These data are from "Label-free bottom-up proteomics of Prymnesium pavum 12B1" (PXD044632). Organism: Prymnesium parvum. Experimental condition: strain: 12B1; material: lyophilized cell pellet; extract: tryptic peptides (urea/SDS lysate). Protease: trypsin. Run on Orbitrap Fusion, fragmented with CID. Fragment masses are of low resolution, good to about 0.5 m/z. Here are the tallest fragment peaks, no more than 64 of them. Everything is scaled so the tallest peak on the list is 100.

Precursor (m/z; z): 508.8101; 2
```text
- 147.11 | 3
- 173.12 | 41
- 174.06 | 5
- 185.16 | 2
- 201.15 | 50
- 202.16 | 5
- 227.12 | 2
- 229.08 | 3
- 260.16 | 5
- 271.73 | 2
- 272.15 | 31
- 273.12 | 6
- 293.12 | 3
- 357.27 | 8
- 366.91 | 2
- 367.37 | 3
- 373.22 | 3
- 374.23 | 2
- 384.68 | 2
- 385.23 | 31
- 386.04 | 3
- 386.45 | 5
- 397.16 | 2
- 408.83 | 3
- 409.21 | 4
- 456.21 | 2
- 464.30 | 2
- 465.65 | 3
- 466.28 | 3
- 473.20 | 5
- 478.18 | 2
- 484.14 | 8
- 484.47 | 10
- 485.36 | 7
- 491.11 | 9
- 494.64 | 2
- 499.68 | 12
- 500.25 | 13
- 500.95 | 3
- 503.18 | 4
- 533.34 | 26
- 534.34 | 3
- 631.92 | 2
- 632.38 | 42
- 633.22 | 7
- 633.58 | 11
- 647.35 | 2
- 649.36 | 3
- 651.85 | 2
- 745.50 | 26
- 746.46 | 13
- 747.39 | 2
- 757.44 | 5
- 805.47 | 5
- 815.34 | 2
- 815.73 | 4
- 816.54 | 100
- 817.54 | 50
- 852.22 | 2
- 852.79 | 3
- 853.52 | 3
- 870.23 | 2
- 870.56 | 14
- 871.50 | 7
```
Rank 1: SLALVC[+57.0215]ILK, 99%
Error: -4.3 ppm | Bonds covered: 6 of 8 | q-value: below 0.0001 | From protein: Ras-related GTP-binding protein (AB1Y20_016091, A0AB34K3A2) | Taxon: Prymnesium parvum | Neutral mass: 1015.606 Da
Ions assigned:
```text
- 147.11 | 3 y1
- 173.12 | 41 a2
- 174.06 | 5 n/a
- 185.16 | 2 n/a
- 201.15 | 50 b2
- 202.16 | 5 n/a
- 227.12 | 2 n/a
- 229.08 | 3 n/a
- 260.16 | 5 y2
- 271.73 | 2 n/a
- 272.15 | 31 b3
- 273.12 | 6 n/a
- 293.12 | 3 n/a
- 357.27 | 8 a4
- 366.91 | 2 n/a
- 367.37 | 3 n/a
- 373.22 | 3 n/a
- 374.23 | 2 n/a
- 384.68 | 2 n/a
- 385.23 | 31 b4
- 386.04 | 3 b4 13C
- 386.45 | 5 n/a
- 397.16 | 2 n/a
- 408.83 | 3 n/a
- 409.21 | 4 n/a
- 456.21 | 2 n/a
- 464.30 | 2 n/a
- 465.65 | 3 n/a
- 466.28 | 3 b5-H2O
- 473.20 | 5 n/a
- 478.18 | 2 n/a
- 484.14 | 8 n/a
- 484.47 | 10 b5
- 485.36 | 7 n/a
- 491.11 | 9 n/a
- 494.64 | 2 n/a
- 499.68 | 12 p-H2O 2+
- 500.25 | 13 n/a
- 500.95 | 3 n/a
- 503.18 | 4 n/a
- 533.34 | 26 y4
- 534.34 | 3 y4 13C
- 631.92 | 2 n/a
- 632.38 | 42 y5
- 633.22 | 7 y5 13C
- 633.58 | 11 n/a
- 647.35 | 2 n/a
- 649.36 | 3 n/a
- 651.85 | 2 n/a
- 745.50 | 26 y6
- 746.46 | 13 y6 13C
- 747.39 | 2 n/a
- 757.44 | 5 b7
- 805.47 | 5 n/a
- 815.34 | 2 n/a
- 815.73 | 4 n/a
- 816.54 | 100 y7
- 817.54 | 50 y7 13C
- 852.22 | 2 n/a
- 852.79 | 3 n/a
- 853.52 | 3 n/a
- 870.23 | 2 n/a
- 870.56 | 14 b8
- 871.50 | 7 b8 13C
```